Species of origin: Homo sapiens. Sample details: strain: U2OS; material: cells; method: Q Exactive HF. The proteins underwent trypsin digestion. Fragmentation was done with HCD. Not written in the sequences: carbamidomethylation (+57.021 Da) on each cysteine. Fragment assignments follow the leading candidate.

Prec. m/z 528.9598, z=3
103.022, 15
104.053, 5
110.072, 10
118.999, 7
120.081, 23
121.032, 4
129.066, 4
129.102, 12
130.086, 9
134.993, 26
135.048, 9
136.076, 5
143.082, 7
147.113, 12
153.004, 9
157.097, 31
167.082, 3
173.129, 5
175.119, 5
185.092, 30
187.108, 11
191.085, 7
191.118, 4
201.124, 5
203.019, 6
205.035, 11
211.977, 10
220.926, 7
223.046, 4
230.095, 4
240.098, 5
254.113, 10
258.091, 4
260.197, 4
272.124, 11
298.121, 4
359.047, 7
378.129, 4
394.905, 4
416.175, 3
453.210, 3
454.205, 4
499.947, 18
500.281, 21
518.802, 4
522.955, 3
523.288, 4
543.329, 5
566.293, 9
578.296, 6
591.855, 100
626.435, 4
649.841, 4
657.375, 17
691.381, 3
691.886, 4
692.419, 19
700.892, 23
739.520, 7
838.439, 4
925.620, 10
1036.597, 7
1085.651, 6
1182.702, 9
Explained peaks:
147.11  y(1) +K
260.20  y(2) +L
626.44  y(5) +RPI
739.52  y(6) +I
925.62  y(8) +SV
1085.65  y(9) +C
543.33  y(9)^2
1182.70  y(10) +P
591.86  y(10)^2
657.38  y(11)^2 +M
700.89  y(12)^2 +S
499.95  y(13)^3 +P
185.09  b(2) +SP
272.12  b(3) +S
129.10  y(1)-H2O
130.09  y(1)-NH3
691.89  y(12)-H2O^2
167.08  b(2)-H2O
254.11  b(3)-H2O
157.10  a(2)
522.96  prec-H2O^3
523.29  prec-NH3^3
187.11  internal-SV
230.10  internal-PC-CO
258.09  internal-PC
104.05  imm M
500.28  y(13)^3 13C
Interpretation: SPSMPCSVIRPILK
Certainty: almost certain, 99%
Theoretical neutral mass: 1583.8528 Da
Error: +3.0 ppm
Intensity explained: 58%
Protein match: M-phase inducer phosphatase 2 (CDC25B, P30305)
Species: Homo sapiens
Stretches of unproven order: S7-V8, R10-I12